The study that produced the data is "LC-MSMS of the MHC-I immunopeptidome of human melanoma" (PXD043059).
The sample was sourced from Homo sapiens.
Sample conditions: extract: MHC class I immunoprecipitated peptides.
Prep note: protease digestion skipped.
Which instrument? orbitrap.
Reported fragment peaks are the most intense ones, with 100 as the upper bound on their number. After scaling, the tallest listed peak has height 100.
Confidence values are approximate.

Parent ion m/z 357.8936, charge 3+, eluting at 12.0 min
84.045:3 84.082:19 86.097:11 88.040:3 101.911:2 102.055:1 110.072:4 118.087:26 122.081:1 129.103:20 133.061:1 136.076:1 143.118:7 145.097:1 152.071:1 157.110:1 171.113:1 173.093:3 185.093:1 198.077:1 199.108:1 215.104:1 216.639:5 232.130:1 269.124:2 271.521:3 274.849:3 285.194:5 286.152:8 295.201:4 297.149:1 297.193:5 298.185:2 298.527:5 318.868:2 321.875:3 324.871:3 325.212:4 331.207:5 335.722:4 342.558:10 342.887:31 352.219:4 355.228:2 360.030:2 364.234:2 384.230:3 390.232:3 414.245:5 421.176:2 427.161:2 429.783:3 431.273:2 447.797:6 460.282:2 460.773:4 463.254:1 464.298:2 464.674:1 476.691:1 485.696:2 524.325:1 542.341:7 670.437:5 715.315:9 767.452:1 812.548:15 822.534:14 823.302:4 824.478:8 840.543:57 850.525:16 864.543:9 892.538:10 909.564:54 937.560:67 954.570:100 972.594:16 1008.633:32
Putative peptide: REKKKGLNV
Confidence: 99%
Mods: none; Chemical formula: C46H86N16O13; Theoretical neutral mass: 1070.6560 Da; Precursor error: +2.7 ppm; Explained intensity: 38%; Protein match: Pleckstrin homology domain-containing family A member 5 (PLEKHA5, Q9HAU0); Location: 918-926; Species: Homo sapiens
Annotation:
mz,ion
84.045,imm(E-18)
84.082,imm(K-17)
86.097,imm(L/I)
102.055,imm(E)
118.087,y1
143.118,GL-28 internal
171.113,GL internal
215.104,y2-17
232.130,y2
269.124,b2-17
286.152,b2
335.722,b5^2+
352.219,precursor-17^3+
355.228,b6-18^2+
364.234,b6^2+
414.245,b3
542.341,b4
670.437,b5
812.548,a7
822.534,b7-18
840.543,b7
937.560,b8-17